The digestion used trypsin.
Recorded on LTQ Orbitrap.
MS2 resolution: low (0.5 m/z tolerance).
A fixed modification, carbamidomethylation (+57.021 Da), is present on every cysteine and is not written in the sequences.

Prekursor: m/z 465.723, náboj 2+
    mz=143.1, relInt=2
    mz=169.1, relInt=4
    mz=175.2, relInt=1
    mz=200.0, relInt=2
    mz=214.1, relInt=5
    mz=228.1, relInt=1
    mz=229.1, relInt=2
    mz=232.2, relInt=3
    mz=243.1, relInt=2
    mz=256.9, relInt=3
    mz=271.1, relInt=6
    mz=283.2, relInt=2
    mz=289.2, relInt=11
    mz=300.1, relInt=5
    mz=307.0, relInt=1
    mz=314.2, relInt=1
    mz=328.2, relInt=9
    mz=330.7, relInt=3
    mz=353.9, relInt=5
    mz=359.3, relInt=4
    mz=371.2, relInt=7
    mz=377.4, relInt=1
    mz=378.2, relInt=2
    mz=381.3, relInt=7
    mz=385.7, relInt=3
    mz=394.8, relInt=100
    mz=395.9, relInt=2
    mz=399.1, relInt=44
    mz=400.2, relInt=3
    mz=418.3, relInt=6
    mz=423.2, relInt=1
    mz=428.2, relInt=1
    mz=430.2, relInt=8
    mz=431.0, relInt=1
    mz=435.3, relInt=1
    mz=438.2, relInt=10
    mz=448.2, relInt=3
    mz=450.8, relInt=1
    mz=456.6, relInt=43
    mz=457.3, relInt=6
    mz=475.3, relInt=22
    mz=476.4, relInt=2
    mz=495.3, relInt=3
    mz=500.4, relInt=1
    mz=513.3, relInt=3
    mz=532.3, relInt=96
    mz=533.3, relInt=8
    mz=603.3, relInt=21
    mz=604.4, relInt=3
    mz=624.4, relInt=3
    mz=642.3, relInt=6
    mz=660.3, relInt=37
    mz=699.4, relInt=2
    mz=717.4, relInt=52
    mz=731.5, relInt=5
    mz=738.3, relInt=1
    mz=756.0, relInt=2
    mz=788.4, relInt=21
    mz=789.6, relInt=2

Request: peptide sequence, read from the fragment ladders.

The precursor ion (m/z 465.723, charge 2+) has a neutral mass of 929.431 Da.

y ions: C-terminus first, starting mass water plus a proton (19.018):
y2 232.2: +213.2 = a gap that may be G + R, or N + V (this step gives no order)
y3 289.2: +57.0 = G
y4 418.3: +129.1 = E
y5 475.3: +57.0 = G
y6 532.3: +57.0 = G
y7 603.3: +71.0 = A
y8 660.3: +57.0 = G
y9 717.4: +57.1 = G
y10 788.4: +71.0 = A
Beyond the last y ion, up to the whole peptide (MH+): 142.0 = possibly A + A

From the N-terminus, the b series, with one proton (1.007) as its origin:
b ion 271.1: +270.1 = a gap that may be N + R (this step gives no order)
b ion 328.2: +57.1 = G
b ion 399.1: +70.9 = A
b ion 513.3: +114.2 = possibly N, or G + G

From these steps alone: [142.0]AGGAGGEG[213.2].

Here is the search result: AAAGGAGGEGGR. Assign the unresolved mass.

142.0 = AA (calculated 142.074)
213.2 = GR (calculated 213.123)
The peptide's calculated mass is 929.432 Da.

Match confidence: very strong
Annotated peaks: y2 (232.2) | y3 (289.2) | y4 (418.3) | y5 (475.3) | y6 (532.3) | y7 (603.3) | y8 (660.3) | y8²⁺ (330.7) | y9 (717.4) | y9²⁺ (359.3) | y10 (788.4) | y10²⁺ (394.8) | b4 (271.1) | b5 (328.2) | b6 (399.1) | b8 (513.3) | b6-H2O (381.3) | b7-H2O (438.2) | b8-H2O (495.3) | b9-H2O (624.4) | a4 (243.1) | p-H2O²⁺ (456.6) | y5+i (476.4) | y6+i (533.3) | y7+i (604.4)